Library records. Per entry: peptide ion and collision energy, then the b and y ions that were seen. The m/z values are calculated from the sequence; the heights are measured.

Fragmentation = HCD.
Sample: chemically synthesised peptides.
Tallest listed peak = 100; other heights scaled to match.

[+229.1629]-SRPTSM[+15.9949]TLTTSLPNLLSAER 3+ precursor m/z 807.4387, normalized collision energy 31
175.119,12 [y1]
450.251,17 [y8²⁺]
462.231,7 [y4]
503.763,7 [b7²⁺]
506.793,2 [y9²⁺]
560.305,14 [b8²⁺]
575.315,7 [y5]
610.829,14 [b9²⁺]
661.353,12 [b10²⁺]
688.399,5 [y6]
704.869,26 [b11²⁺]
761.411,26 [b12²⁺]
802.442,17 [y7]
866.959,7 [b14²⁺]
899.495,100 [y8]
923.501,5 [b15²⁺]
980.043,2 [b16²⁺]
1012.579,10 [y9]
1023.559,2 [b17²⁺]
1099.611,19 [y10]
1119.603,2 [b8]
1123.599,5 [b19²⁺]
1200.658,17 [y11]
1301.706,14 [y12]
1414.790,5 [y13]
1521.814,5 [b12]

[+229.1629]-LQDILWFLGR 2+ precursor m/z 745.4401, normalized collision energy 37
175.119,39 [y1]
232.140,12 [y2]
343.254,41 [b1]
345.224,10 [y3]
471.313,19 [b2]
492.293,15 [y4]
586.340,100 [b3]
678.372,17 [y5]
699.424,46 [b4]
791.456,16 [y6]
812.508,89 [b5]
904.540,72 [y7]
998.587,35 [b6]
1019.567,19 [y8]
1145.656,16 [b7]
1147.626,34 [y9]
1258.740,4 [b8]

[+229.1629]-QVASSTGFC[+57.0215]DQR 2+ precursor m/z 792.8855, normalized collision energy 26
175.119,8 [y1]
303.178,100 [y2]
358.229,24 [b1]
418.204,1 [y3]
457.297,17 [b2]
528.334,12 [b3]
578.235,1 [y4]
615.366,7 [b4]
702.398,5 [b5]
782.325,3 [y6]
803.446,6 [b6]
860.468,3 [b7]
883.373,4 [y7]
970.405,5 [y8]
1007.536,7 [b8]
1057.437,10 [y9]
1128.474,19 [y10]
1227.542,17 [y11]
1282.594,69 [b10]
1410.652,5 [b11]

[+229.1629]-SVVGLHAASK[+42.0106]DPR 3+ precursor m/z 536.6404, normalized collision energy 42
175.119,30 [y1]
272.172,100 [y2]
317.202,3 [b1]
411.755,23 [b6²⁺]
416.271,6 [b2]
447.274,11 [b7²⁺]
482.793,5 [b8²⁺]
515.339,7 [b3]
526.309,2 [b9²⁺]
572.361,31 [b4]
644.336,2 [y5]
668.875,5 [b11²⁺]
685.445,34 [b5]
715.373,5 [y6]
786.410,6 [y7]
822.503,2 [b6]
893.541,2 [b7]